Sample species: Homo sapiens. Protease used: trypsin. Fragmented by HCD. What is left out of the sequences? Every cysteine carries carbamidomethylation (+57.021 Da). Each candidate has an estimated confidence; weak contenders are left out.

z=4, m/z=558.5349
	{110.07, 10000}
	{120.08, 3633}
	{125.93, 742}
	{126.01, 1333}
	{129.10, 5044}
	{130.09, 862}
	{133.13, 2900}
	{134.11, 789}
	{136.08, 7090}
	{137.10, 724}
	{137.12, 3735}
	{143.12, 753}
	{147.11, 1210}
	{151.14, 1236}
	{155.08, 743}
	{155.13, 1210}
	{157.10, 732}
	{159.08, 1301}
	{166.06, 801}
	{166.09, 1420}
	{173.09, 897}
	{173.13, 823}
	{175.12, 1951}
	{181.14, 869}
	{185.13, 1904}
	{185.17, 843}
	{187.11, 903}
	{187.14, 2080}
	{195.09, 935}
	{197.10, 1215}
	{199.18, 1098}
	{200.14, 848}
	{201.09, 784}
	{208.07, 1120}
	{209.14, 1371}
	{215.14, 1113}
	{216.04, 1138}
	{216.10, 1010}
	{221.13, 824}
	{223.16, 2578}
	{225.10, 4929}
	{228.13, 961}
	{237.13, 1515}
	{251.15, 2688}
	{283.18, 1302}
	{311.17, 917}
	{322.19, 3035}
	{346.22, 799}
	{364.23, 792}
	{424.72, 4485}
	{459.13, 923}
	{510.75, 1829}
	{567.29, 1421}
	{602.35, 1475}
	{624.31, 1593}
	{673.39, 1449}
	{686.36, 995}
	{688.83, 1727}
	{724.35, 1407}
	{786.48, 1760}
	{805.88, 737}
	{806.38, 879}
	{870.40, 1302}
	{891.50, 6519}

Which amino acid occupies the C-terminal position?
Arginine, i.e. R.

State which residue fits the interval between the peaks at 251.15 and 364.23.
For a gap of 113.08, the match is leucine or isoleucine (L/I), with residue mass 113.08.

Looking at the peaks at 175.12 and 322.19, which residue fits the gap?
Taking the difference yields 147.07, in agreement with phenylalanine (F), residue mass 147.07.

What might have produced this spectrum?
HIIKEYAENIGDGRSPEFR, probability 99%

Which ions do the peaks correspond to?
110.07 = H immonium | 136.08 = Y immonium | 424.72 = y7++ | 120.08 = F immonium | 322.19 = y2 | 251.15 = b2 | 223.16 = a2 | 175.12 = y1 | 510.75 = y9++ | 688.83 = y12++ | 624.31 = y11++ | 567.29 = y10++ | 724.35 = y13++ | 870.40 = y15++ | 228.13 = internal NI | 173.09 = internal AE-CO | 806.38 = y14++ iso1 | 200.14 = internal NI-CO | 346.22 = b3-H2O | 364.23 = b3 | 201.09 = internal AE | 805.88 = y14++

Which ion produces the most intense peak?
That peak, m/z 110.07, is H immonium: the immonium ion of histidine.

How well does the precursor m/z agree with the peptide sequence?
Referenced to the computed m/z of 558.5355, the error is -1.2 ppm.

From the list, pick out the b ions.
b2 and b3.

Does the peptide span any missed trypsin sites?
Number missed: 2, directly after K4 and R14.